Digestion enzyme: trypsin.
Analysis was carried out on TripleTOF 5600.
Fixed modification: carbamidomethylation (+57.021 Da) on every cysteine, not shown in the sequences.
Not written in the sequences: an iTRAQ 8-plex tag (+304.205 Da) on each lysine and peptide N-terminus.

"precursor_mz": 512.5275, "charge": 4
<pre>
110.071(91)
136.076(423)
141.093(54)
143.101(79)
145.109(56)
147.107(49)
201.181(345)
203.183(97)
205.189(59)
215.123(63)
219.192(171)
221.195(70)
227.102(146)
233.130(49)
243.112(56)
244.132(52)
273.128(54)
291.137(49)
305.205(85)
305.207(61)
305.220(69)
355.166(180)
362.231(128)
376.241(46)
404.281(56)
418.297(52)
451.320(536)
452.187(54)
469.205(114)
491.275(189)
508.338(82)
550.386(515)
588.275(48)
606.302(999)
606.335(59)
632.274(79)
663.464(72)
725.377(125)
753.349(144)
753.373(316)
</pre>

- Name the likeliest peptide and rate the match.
  GEDFPEQNYIVK
Reliability: 0.99

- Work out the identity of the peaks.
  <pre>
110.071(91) [?]
136.076(423) [immonium Y]
141.093(54) [?]
143.101(79) [?]
145.109(56) [?]
147.107(49) [?]
201.181(345) [?]
203.183(97) [?]
205.189(59) [?]
215.123(63) [?]
219.192(171) [?]
221.195(70) [?]
227.102(146) [internal PE]
233.130(49) [?]
243.112(56) [?]
244.132(52) [?]
273.128(54) [?]
291.137(49) [?]
305.205(85) [?]
305.207(61) [?]
305.220(69) [?]
355.166(180) [?]
362.231(128) [b1]
376.241(46) [?]
404.281(56) [?]
418.297(52) [?]
451.320(536) [y1]
452.187(54) [?]
469.205(114) [internal PEQN]
491.275(189) [b2]
508.338(82) [?]
550.386(515) [y2]
588.275(48) [?]
606.302(999) [b3]
606.335(59) [?]
632.274(79) [?]
663.464(72) [y3]
725.377(125) [a4]
753.349(144) [?]
753.373(316) [b4]
</pre>

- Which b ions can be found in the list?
  b1, b2, b3 and b4.